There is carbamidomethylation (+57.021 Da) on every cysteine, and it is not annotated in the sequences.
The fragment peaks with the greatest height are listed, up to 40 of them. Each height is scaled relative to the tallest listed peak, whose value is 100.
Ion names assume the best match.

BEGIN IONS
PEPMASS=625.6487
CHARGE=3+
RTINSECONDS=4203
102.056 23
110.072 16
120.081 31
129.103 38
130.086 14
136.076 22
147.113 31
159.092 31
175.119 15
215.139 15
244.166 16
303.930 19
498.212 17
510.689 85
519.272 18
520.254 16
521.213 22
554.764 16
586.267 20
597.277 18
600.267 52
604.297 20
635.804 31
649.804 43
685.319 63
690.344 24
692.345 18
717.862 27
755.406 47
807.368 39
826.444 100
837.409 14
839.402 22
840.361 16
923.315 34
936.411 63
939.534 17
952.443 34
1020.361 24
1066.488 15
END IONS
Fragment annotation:
826.444,b7
936.411,y8
755.406,b6
807.368,y7
129.103,y1-H2O
147.113,y1
102.056,Imm-E
692.345,y6
939.534,b8
130.086,y1-NH3
Potential peptides:
- LRQLEDAIEDCTNAVK (90%)
Formula: C77H131N23O29S
Share of listed intensity explained: 33%
Neutral mass: 1873.924 Da
Residues the ladder does not order: L1-D6, C11-V15

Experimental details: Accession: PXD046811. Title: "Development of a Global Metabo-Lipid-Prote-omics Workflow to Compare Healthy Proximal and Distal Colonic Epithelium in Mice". The sample was sourced from Mus musculus. The proteins underwent trypsin digestion. Spectra were acquired by HCD fragmentation; the instrument was Q Exactive HF-X.